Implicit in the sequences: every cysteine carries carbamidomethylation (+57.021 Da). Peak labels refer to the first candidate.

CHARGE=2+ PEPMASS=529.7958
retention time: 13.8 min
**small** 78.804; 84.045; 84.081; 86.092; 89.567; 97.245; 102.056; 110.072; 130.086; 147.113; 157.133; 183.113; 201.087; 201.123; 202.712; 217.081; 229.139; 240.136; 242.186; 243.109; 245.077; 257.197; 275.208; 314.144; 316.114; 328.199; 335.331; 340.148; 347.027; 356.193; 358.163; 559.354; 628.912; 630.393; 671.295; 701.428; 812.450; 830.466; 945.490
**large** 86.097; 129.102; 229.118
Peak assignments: imm. E-H2O (84.045); imm. K-NH3 (84.081); imm. L/I (86.097); imm. E (102.056); y1-H2O (129.102); y1-NH3 (130.086); y1 (147.113); int(EA) (201.087); a2 (201.123); int(DE-CO) (217.081); b2 (229.118); int(LK) (242.186); int(AGN) (243.109); int(DE) (245.077); y2-H2O (257.197); y2 (275.208); int(AAGN) (314.144); int(DEA) (316.114); b3-H2O (340.148); int(AGNL) (356.193); b3 (358.163); y5 (559.354); y6 (630.393); b7 (671.295); y7 (701.428); y8-H2O (812.450); y8 (830.466); y9 (945.490)
Assignment: LDEAAGNLKK
P(correct): 0.99
Close rivals: none
Monoisotopic mass: 1057.5768 Da
Cleavages seen: 8 of 9
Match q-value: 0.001
Source protein: Collagen alpha-1(II) chain (Col2a1, P05539)
Location: 1332-1341
Measured neutral mass: 1057.577 Da

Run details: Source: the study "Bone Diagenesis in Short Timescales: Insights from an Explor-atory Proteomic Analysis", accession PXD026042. This sample is of Rattus rattus origin. The sample: material: limb bone; extract: acid-insoluble guanidine hydrochloride extract. Proteins were digested with trypsin. Spectra from Q Exactive HF.